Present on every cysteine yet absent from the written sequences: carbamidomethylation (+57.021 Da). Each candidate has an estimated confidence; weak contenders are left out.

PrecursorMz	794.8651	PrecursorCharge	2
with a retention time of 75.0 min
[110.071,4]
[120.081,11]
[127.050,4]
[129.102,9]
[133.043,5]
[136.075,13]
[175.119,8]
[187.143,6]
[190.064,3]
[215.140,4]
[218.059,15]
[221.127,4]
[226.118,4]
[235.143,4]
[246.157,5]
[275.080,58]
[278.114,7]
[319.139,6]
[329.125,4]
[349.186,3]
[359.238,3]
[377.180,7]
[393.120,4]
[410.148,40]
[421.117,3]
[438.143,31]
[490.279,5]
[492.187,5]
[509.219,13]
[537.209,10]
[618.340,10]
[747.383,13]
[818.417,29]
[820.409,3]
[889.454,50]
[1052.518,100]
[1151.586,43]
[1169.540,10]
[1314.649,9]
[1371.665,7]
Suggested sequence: CGGYVYAAEQMLAR
Probability correct: 99%
Other contenders: none in contention
Formula: C68H105N19O21S2
Share of listed intensity explained: 85%
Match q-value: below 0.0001
Neutral mass: 1587.716 Da
Residues whose order the peaks leave open: C1-G2
Peak labels:
y9	1052.52
b3	275.08
y8	889.45
y10	1151.59
a4	410.15
b4	438.14
y7	818.42
b2	218.06
immonium Y	136.08
y6	747.38
a5	509.22
y5	618.34
b5	537.21
y11	1314.65
y1	175.12
y12	1371.67
int GGYV	377.18
int GGY	278.11
y4	490.28
y2	246.16
a1	133.04
y3	359.24
a2	190.06

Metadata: Source organism: Nasonia vitripennis. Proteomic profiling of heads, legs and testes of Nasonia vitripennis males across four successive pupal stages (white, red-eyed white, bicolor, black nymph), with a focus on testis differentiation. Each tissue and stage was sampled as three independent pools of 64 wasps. The proteins were cleaved with trypsin. Acquisition instrument: Q Exactive HF.